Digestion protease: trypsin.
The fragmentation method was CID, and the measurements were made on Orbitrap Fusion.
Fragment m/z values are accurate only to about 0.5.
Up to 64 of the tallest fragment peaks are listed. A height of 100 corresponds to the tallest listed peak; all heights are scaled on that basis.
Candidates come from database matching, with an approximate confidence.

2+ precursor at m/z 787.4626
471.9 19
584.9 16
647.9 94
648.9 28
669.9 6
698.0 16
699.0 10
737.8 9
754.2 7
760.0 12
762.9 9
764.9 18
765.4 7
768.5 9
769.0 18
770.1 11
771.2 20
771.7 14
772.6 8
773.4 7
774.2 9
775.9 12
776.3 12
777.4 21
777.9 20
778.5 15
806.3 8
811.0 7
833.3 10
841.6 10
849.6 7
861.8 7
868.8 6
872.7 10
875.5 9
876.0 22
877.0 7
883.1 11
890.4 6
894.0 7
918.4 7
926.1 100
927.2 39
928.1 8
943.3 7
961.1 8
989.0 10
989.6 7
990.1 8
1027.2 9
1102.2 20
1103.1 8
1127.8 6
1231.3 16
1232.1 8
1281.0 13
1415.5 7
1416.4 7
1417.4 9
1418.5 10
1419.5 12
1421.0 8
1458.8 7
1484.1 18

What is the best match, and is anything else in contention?
(+229.16)-LELLLDTWVSR
Assignment confidence: high, 95%

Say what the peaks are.
b2 = 471.9, b3 = 584.9, y5 = 647.9, y5 iso1 = 648.9, b4 = 698.0, y6 = 762.9, y7 = 876.0, y7 iso1 = 877.0, b6 = 926.1, b6 iso1 = 927.2, b7 = 1027.2, y9 = 1102.2, y9 iso1 = 1103.1, y10 = 1231.3, y10 iso1 = 1232.1

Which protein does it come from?
Beta-1,3-N-acetylglucosaminyltransferase manic fringe (MFNG, O00587), residues 71 to 81.

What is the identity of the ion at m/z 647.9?
m/z 647.9 represents y5, namely the last 5 residues (TWVSR), charge 1+.